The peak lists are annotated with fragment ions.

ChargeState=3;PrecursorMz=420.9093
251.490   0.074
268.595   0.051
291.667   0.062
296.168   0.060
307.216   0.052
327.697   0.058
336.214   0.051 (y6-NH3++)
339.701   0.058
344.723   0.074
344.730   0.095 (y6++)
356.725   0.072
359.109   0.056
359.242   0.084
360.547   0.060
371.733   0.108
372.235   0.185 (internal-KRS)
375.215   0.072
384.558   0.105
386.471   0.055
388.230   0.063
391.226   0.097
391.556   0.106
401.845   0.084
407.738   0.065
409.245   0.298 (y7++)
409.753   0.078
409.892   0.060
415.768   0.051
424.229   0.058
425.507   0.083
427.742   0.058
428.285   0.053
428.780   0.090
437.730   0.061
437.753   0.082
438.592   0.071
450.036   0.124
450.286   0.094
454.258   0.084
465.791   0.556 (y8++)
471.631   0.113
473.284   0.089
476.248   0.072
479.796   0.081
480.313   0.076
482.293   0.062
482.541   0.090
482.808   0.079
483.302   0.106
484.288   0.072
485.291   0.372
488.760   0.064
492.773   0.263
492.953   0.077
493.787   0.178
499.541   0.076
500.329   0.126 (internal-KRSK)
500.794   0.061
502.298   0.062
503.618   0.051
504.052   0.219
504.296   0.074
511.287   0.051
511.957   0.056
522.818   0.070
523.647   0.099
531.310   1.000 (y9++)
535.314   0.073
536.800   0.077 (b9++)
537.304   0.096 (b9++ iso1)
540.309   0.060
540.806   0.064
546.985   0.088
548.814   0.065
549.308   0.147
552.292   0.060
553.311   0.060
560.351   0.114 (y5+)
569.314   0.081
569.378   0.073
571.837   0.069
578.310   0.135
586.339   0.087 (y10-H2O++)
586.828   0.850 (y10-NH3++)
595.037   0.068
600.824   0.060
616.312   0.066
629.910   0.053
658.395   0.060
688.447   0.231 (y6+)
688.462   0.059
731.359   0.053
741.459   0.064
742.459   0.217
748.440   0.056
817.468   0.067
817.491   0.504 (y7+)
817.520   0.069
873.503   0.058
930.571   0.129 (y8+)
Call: AQMIEKRSKLG
Confidence: 99%
Elemental formula: C53H97N17O16S
Monoisotopic mass: 1259.7020 Da
Precursor error: +3.2 ppm
Share of listed intensity explained: 38%
Bond coverage: 6 of 10
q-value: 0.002
Protein match: Spectrin alpha chain, non-erythrocytic 1 (Sptan1, P16546)
Location: 1538-1548
Taxon: Mus musculus
Precursor neutral mass: 1259.706 Da

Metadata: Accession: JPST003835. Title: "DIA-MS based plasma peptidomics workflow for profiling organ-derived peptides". Sample from Mus musculus. Experimental condition: material: cerebellum; extract: endogenous peptide extract. Proteolytic digestion was not part of the sample preparation. Instrument for these spectra: timsTOF HT.